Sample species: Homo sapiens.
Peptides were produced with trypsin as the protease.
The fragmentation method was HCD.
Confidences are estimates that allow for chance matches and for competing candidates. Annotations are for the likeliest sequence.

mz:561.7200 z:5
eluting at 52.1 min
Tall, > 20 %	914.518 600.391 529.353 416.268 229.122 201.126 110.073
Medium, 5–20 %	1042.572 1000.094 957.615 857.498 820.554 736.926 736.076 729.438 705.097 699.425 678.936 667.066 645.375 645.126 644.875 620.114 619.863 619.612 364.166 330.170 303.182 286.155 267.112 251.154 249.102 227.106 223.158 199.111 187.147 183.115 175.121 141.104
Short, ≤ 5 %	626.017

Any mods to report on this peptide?
No, there is none to report.

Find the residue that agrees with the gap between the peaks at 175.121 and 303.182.
The observed gap, 128.061, agrees with the residue mass of glutamine (Q), 128.059.

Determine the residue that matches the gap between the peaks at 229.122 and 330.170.
Peak-to-peak difference 101.048; matches threonine (T), residue mass 101.048.

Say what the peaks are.
y1 +R at 175.12, y2 +Q at 303.18, y3 +L at 416.27, y4 +I at 529.35, y5 +A at 600.39, y6 +E at 729.44, y7 +Q at 857.50, y8 +G at 914.52, y9 +Q at 1042.57, y17^2 at 1000.09, y17^3 at 667.07, b2 +DL at 229.12, b3 +T at 330.17, y2-NH3 at 286.16, a2 at 201.13, internal-TP at 199.11, internal-HL-CO at 223.16, internal-PE at 227.11, internal-EH-H2O at 249.10, internal-HL at 251.15, internal-EH at 267.11, internal-PEH at 364.17, imm. H at 110.07

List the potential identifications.
#1 DLTPEHLPLLRNILHQGQEAILQR - very strong

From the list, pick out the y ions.
y1, y2, y3, y4, y5, y6, y7, y8, y9 and y17.

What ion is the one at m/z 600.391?
The peak at m/z 600.391 is the ion y5, which here means the last 5 residues (AILQR), charge 1+.